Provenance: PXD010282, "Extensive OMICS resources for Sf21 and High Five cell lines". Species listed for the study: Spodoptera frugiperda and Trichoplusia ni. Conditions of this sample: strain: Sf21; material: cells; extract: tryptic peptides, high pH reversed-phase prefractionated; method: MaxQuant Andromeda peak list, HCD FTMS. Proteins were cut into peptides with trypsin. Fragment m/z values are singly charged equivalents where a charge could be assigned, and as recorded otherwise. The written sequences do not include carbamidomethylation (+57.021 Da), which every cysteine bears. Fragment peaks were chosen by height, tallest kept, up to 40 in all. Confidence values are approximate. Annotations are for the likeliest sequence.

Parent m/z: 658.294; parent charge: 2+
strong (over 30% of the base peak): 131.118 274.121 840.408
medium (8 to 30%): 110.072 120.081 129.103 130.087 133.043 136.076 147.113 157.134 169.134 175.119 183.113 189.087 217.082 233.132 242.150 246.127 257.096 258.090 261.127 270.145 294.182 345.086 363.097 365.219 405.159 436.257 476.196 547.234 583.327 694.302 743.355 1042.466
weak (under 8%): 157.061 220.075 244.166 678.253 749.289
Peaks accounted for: 147.113: y1; 294.182: y2; 365.219: y3; 436.257: y4; 583.327: y5; 743.355: y6; 840.408: y7; 1042.466: y9; 274.121: b2; 129.103: y1-H2O; 130.087: y1-NH3; 246.127: a2; 345.086: internal-CSD-H2O; 363.097: internal-CSD; 405.159: internal-PCF; 476.196: internal-PCFA; 547.234: internal-PCFAA; 694.302: internal-PCFAAF; 120.081: Imm-F; 133.043: Imm-C(cam)
First choice: LCSDPCFAAFK
Match probability: 99%
PTMs: only the fixed ones; Formula: C58H86N14O17S2; Intensity explained: 58%